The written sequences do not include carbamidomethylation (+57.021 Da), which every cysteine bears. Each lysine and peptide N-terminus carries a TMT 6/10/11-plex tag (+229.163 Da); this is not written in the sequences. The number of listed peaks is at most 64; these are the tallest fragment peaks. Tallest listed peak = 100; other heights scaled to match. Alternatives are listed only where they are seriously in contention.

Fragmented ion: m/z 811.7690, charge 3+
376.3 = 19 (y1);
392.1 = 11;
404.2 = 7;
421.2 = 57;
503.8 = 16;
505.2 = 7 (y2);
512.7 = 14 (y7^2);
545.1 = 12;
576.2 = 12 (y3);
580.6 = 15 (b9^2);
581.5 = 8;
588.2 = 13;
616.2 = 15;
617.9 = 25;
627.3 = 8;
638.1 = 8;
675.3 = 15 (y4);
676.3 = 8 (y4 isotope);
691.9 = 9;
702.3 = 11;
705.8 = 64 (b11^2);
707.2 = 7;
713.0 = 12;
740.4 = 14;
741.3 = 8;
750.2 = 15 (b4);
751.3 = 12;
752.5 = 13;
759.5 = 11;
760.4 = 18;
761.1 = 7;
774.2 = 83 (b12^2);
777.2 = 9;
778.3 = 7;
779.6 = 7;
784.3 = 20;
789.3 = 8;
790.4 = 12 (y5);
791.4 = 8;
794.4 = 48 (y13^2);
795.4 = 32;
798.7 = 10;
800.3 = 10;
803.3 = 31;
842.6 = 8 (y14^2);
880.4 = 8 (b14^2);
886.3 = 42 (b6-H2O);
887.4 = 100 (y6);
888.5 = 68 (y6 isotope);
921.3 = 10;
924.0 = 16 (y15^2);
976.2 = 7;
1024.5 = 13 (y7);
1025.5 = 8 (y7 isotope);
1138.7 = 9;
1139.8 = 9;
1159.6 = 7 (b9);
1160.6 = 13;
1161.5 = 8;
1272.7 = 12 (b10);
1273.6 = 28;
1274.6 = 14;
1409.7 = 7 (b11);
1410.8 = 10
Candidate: DQNYPGAIAIHHPN[Deamidated]VAEK 0.95
Molecular formula: C103[13C]8H171N27[15N]2O32
Calculated mass: 2432.2854 Da
Error: -0.1 ppm
Backbone bonds with an ion: 12 of 17
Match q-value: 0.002
Protein match: Protease 1 (P15636)
Residues: 343-360
Species: Achromobacter lyticus
Residues whose order the peaks leave open: D1-N3, G6-A9

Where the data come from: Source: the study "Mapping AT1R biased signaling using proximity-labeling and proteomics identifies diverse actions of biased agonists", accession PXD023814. The sample was prepared from Homo sapiens. The study maps proteins near the angiotensin II type 1 receptor (AT1R) after stimulation with six ligands of different bias (full agonist, partial agonist, G protein-biased and beta-arrestin-biased agonists) at 90 s, 10 min and 60 min, using APEX peroxidase proximity labeling in receptor-overexpressing cells. Biotinylated proteins were enriched and quantified by multiplexed TMT proteomics, with four independent experiments per time point. Recorded for this sample: material: cells (streptavidin-enriched proximity-labeled proteins); genotype: doxycycline-inducible AT1R-APEX overexpression; extract: biotin-streptavidin enrichment; method: TMT multiplexed labeling, Orbitrap. Cleavage enzyme: trypsin. Note that fragmentation was by CID. Fragments were measured at unit resolution, so match them within 0.5 m/z.